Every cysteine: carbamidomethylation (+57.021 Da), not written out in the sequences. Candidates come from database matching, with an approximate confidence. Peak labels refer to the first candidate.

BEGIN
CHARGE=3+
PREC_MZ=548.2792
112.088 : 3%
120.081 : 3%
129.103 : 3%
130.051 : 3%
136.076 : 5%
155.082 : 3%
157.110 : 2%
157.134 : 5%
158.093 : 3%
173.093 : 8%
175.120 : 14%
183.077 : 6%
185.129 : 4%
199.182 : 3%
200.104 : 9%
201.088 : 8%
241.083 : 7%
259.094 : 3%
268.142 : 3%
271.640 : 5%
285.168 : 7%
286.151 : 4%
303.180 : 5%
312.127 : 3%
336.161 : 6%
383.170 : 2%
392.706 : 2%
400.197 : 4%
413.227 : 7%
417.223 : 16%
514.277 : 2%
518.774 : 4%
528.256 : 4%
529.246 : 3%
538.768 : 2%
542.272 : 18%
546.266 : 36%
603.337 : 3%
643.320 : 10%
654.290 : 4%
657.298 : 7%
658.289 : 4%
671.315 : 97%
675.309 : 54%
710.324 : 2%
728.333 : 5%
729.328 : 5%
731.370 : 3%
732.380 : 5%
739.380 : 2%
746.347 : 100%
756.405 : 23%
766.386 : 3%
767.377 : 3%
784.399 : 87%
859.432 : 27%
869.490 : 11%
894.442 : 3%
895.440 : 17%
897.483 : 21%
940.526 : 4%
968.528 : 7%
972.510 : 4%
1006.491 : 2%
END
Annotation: 112.088 imm R-NH3 | 157.110 y(1)-H2O | 157.134 internal-LA-CO | 158.093 y(1)-NH3 | 173.093 internal-AE-CO | 175.120 y(1) | 183.077 internal-AE-H2O | 185.129 internal-LA | 201.088 internal-AE | 241.083 internal-EE-H2O | 259.094 internal-EE | 268.142 b(2)-NH3 | 271.640 b(4)(2+) | 285.168 b(2) | 286.151 y(2)-NH3 | 303.180 y(2) | 336.161 b(5)(2+) | 392.706 b(6)(2+) | 400.197 y(3)-NH3 | 413.227 b(3) | 417.223 y(3) | 514.277 a(4) | 528.256 y(4)-H2O | 542.272 b(4) | 546.266 y(4) | 643.320 a(5) | 654.290 b(5)-NH3 | 657.298 y(5)-H2O | 658.289 y(5)-NH3 | 671.315 b(5) | 675.309 y(5) | 728.333 y(6)-H2O | 729.328 y(6)-NH3 | 746.347 y(6) | 756.405 a(6) | 766.386 b(6)-H2O | 767.377 b(6)-NH3 | 784.399 b(6) | 859.432 y(7) | 869.490 a(7) | 897.483 b(7) | 940.526 a(8) | 968.528 b(8) | 972.510 y(8)
Sequences that fit:
1. RQQEELLAEENQR - 99%
Modifications: none; Error: +5.3 ppm; Share of listed intensity explained: 89%; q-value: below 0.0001; From protein: Plectin (PLEC, Q15149); Residues: 2718-2730; Taxon: Homo sapiens; Observed mass: 1641.816 Da; Residues whose order the peaks leave open: R1-Q2

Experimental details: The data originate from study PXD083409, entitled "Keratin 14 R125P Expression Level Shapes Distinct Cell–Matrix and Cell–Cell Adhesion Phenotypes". The origin of the sample is Homo sapiens. Cells grown 72 h, crosslinked with DTBP, lysed in RIPA, cell bodies washed off, adhesion complexes scraped, acetone-precipitated, in-gel trypsin digested; nanoLC-MS/MS (UltiMate 3000, Q Exactive HF, 60 min gradient), Mascot/Scaffold spectral counting. Proteins were subjected to digestion with trypsin. Data acquired on Q Exactive HF.